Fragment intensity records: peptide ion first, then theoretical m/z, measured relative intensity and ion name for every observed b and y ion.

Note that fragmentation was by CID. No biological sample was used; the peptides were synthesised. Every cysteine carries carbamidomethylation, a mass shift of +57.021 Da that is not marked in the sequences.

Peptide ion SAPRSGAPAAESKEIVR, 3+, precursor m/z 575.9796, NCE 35
516.314, 100 (y4); 731.441, 69 (y6); 627.321, 64 (b7); 995.490, 47 (b11); 784.431, 41 (y15++); 366.224, 40 (y6++); 644.409, 39 (y5); 795.411, 39 (b9); 866.448, 36 (b10); 860.484, 31 (y7);
387.271, 26 (y3); 550.309, 25 (y10++); 670.334, 21 (b14++); 398.209, 18 (b9++); 466.264, 18 (y8++); 776.410, 18 (b16++); 931.521, 18 (y8); 433.728, 17 (b10++); 498.249, 17 (b11++); 726.876, 14 (b15++);
1082.522, 14 (b12); 362.690, 12 (b8++); 556.284, 11 (b6); 541.765, 10 (b12++); 175.119, 8 (y1); 657.854, 8 (y13++); 274.187, 7 (y2); 322.708, 7 (y5++); 430.745, 7 (y7++); 499.262, 7 (b5);
412.230, 6 (b4); 1002.558, 6 (y9); 314.164, 4 (b7++); 501.783, 4 (y9++); 605.812, 4 (b13++); 585.828, 2 (y11++); 614.338, 2 (y12++); 724.374, 2 (b8); 735.905, 2 (y14++); 1099.611, 2 (y10);
256.129, 1 (b3); 819.950, 1 (y16++)

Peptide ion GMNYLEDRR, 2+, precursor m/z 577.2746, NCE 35
331.220, 100 (y2); 823.329, 36 (b7); 175.119, 22 (y1); 466.175, 15 (b4); 979.430, 13 (b8); 446.247, 11 (y3); 483.244, 11 (y7++); 708.302, 10 (b6); 426.222, 9 (y6++); 303.112, 8 (b3);
548.764, 7 (y8++); 189.069, 2 (b2); 490.219, 2 (b8++); 579.260, 2 (b5); 688.374, 2 (y5); 851.437, 2 (y6); 344.690, 1 (y5++)

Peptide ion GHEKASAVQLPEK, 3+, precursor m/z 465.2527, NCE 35
614.351, 100 (y5); 373.208, 84 (y3); 600.335, 84 (y11++); 486.292, 65 (y4); 390.704, 46 (b8++); 195.088, 35 (b2); 454.733, 35 (b9++); 713.419, 35 (y6); 624.323, 32 (b12++); 511.275, 30 (b10++);
452.225, 24 (b4); 341.169, 22 (b7++); 681.331, 22 (b7); 523.262, 19 (b5); 147.113, 16 (y1); 357.213, 16 (y6++); 436.248, 14 (y8++); 780.400, 14 (b8); 784.456, 14 (y7); 324.130, 13 (b3);
610.294, 13 (b6); 668.865, 10 (y12++); 1021.543, 10 (b10); 535.814, 8 (y10++); 305.651, 6 (b6++); 392.732, 6 (y7++); 559.801, 6 (b11++); 908.458, 6 (b9); 243.650, 5 (y4++); 262.135, 5 (b5++);
307.679, 5 (y5++); 871.488, 5 (y8); 187.108, 3 (y3++); 226.616, 3 (b4++); 276.155, 3 (y2); 471.766, 3 (y9++); 942.525, 3 (y9)

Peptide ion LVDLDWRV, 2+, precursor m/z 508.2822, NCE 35
803.405, 100 (y6); 344.692, 38 (y5++); 449.743, 38 (b7++); 288.150, 31 (y4++); 213.160, 25 (b2); 575.294, 25 (y4); 902.473, 25 (y7); 328.187, 19 (b3); 460.267, 19 (y3); 402.206, 12 (y6++);
441.271, 12 (b4); 451.740, 12 (y7++); 556.298, 12 (b5); 688.378, 12 (y5); 898.478, 6 (b7)

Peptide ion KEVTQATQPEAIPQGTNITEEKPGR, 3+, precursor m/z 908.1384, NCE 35
713.868, 100 (y13++); 1426.729, 52 (y13); 1296.679, 49 (b12); 1297.656, 37 (y24++); 886.463, 30 (b8); 1183.595, 22 (b11); 816.421, 16 (y7); 1069.048, 12 (y20++); 715.373, 11 (y6); 918.976, 11 (y17++);
1201.617, 11 (y11); 1033.529, 10 (y19++); 329.193, 8 (y3); 586.331, 8 (y5); 770.410, 8 (y14++); 1233.135, 8 (y23++); 457.288, 6 (y4); 805.928, 6 (y15++); 592.301, 5 (b11++); 758.404, 5 (b7);
1043.548, 5 (y9); 1133.563, 5 (b21++); 657.357, 4 (b6); 929.505, 4 (y8); 1197.611, 4 (b22++); 458.261, 3 (b4); 601.312, 3 (y11++); 870.450, 3 (y16++); 1112.558, 3 (b10); 1144.596, 3 (y10);
556.783, 2 (b10++); 648.843, 2 (b12++); 697.370, 2 (b13++); 953.997, 2 (b18++); 983.516, 2 (b9); 1329.676, 2 (y12); 357.213, 1 (b3); 522.278, 1 (y9++); 665.341, 1 (y12++); 761.399, 1 (b14++);
897.455, 1 (b17++); 983.005, 1 (y18++); 1521.791, 1 (b14); 1539.812, 1 (y14)

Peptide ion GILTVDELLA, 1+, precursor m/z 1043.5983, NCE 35
954.551, 100 (b9); 841.467, 57 (b8); 728.383, 10 (b7); 873.493, 3 (y8); 599.340, 2 (b6); 760.409, 1 (y7)

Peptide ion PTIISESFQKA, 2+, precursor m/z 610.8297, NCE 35
796.384, 100 (y7); 909.468, 67 (y8); 1022.552, 48 (y9); 580.309, 31 (y5); 1003.509, 29 (b9); 312.192, 23 (b3); 425.276, 22 (b4); 709.352, 22 (y6); 566.306, 20 (b10++); 641.350, 17 (b6);
493.277, 11 (y4); 1123.599, 11 (y10); 199.108, 10 (b2); 512.308, 9 (b5); 218.150, 8 (y2); 355.179, 7 (y6++); 728.383, 7 (b7); 511.779, 5 (y9++); 875.451, 5 (b8); 398.695, 4 (y7++);
562.303, 4 (y10++); 346.208, 3 (y3); 455.237, 1 (y8++)

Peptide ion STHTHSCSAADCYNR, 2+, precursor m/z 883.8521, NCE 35
612.256, 100 (y4); 1203.452, 92 (y10); 789.812, 79 (y13++); 1340.511, 71 (y11); 1155.448, 68 (b11); 1116.420, 32 (y9); 1441.558, 29 (y12); 727.283, 27 (y5); 956.389, 27 (y8); 1040.421, 24 (b10);
798.320, 20 (y6); 427.194, 18 (b4); 869.357, 17 (y7); 564.253, 15 (b5); 721.283, 10 (y12++); 1478.542, 10 (b13); 811.315, 9 (b7); 840.336, 9 (y14++); 969.384, 9 (b9); 1592.585, 8 (b14);
651.284, 7 (b6); 796.796, 7 (b14++); 1315.479, 6 (b12); 326.146, 5 (b3); 485.196, 3 (b9++); 406.161, 2 (b7++); 520.714, 2 (b10++); 898.347, 2 (b8); 435.182, 1 (y7++); 670.759, 1 (y11++)

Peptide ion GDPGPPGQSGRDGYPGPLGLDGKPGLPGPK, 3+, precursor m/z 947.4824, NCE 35
750.433, 100 (y16++); 665.398, 40 (y7); 850.369, 40 (b10); 860.475, 40 (y18++); 1137.051, 40 (b24++); 1341.582, 40 (b14); 996.039, 20 (y20++); 1209.132, 20 (y25++)